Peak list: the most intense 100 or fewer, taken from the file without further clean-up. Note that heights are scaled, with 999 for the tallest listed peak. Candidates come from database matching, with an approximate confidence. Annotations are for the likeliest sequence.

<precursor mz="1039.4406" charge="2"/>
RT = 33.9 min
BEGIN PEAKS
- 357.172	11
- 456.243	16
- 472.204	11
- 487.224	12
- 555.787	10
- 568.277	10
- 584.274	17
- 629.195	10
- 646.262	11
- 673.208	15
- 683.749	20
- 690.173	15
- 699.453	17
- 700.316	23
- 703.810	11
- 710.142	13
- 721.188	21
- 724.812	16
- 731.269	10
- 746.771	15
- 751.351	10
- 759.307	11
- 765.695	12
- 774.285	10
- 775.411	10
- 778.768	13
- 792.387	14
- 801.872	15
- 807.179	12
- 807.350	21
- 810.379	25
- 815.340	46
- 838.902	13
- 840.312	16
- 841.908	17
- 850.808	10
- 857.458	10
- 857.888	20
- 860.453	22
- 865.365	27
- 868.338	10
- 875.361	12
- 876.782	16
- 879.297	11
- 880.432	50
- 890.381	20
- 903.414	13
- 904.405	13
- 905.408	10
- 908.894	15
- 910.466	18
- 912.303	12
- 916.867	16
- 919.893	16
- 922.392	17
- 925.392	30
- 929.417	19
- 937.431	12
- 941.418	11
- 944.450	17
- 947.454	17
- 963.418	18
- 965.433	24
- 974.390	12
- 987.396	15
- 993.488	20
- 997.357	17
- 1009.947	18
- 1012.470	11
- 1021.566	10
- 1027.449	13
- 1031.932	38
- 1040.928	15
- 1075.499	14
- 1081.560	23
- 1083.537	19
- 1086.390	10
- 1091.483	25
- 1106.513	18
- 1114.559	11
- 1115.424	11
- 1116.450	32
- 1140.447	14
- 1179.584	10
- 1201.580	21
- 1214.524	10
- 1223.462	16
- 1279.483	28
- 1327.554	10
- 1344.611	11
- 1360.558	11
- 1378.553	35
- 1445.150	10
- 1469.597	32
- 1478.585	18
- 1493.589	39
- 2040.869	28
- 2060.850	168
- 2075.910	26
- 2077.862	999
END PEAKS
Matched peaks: 963.418 = y9, 1091.483 = y10, 1378.553 = y13, 1493.589 = y14, 925.392 = y17^2, 357.172 = b3, 456.243 = b4, 700.316 = b6, 815.340 = b7, 987.396 = b9, 1214.524 = b11, 1360.558 = y13-H2O, 916.867 = y17-NH3^2, 974.390 = y18-NH3^2, 2077.862 = prec
ID: IDQVEDDGDQVEDDGETAK
Assignment confidence: 0.90
Not ruled out: n/a
Modified residues: none
Formula: C82H128N22O41
Monoisotopic mass: 2076.8607 Da
Intensity explained: 46%
Bond coverage: 9 of 18
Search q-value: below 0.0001
Protein match: Rab11 family-interacting protein 1 (RAB11FIP1, Q6WKZ4)
Position in protein: 972-990

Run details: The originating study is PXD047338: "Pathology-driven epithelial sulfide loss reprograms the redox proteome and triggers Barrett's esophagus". The sample was obtained from Homo sapiens. Conditions of this sample: material: esophageal biopsy. The protease here was trypsin. The peptides were measured on timsTOF Pro 2.